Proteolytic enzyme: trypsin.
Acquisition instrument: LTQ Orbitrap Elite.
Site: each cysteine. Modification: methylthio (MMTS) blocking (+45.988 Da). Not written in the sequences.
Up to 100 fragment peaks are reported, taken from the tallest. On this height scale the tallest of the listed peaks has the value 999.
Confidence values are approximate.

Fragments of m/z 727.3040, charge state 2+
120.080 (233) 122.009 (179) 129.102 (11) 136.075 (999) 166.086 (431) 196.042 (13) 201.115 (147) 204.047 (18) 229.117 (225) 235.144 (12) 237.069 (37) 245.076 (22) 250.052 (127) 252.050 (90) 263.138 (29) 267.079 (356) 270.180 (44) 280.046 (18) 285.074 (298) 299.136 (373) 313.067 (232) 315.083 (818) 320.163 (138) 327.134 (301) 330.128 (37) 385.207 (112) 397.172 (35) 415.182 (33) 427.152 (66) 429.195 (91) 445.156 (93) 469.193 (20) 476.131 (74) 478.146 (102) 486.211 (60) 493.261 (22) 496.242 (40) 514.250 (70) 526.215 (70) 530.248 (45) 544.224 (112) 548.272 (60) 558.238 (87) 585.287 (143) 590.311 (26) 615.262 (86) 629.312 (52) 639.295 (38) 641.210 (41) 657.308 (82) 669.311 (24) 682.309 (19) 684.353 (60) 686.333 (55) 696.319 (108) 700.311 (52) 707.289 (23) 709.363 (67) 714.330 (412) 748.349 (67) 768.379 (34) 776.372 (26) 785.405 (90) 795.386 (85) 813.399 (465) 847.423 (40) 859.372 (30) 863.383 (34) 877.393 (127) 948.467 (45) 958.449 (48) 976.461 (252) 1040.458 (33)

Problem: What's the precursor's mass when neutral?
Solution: Applying (m/z − 1.00728) × 2 yields 1452.593 Da.

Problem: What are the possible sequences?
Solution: VEAEDLGVYYCF
Estimated confidence: 99%
Alternatives: none found

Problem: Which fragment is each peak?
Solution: F immonium 120.080 | Y immonium 136.075 | y_1 166.086 | b_2 229.117 | int(VY-28) 235.144 | int(ED) 245.076 | int(VY) 263.138 | int(LGV) 270.180 | int(YC-28) 285.074 | int(YC) 313.067 | y_2 315.083 | int(GVY) 320.163 | int(YY) 327.134 | int(EAE) 330.128 | int(DLGV) 385.207 | int(EDLG) 415.182 | b_4 429.195 | int(EAED) 445.156 | int(YYC) 476.131 | y_3 478.146 | b_5-18 526.215 | b_5 544.224 | a_6 629.312 | b_6-18 639.295 | y_4 641.210 | b_6 657.308 | a_7 686.333 | b_7-18 696.319 | b_7 714.330 | a_8 785.405 | b_8-18 795.386 | b_8 813.399 | a_9 948.467 | b_9-18 958.449 | b_9 976.461

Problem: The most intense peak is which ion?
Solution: m/z 136.075 is Y immonium: the immonium ion of tyrosine.

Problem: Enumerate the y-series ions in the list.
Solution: y1, y2, y3 and y4.

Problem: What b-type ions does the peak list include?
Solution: b2, b4, b5, b6, b7, b8 and b9.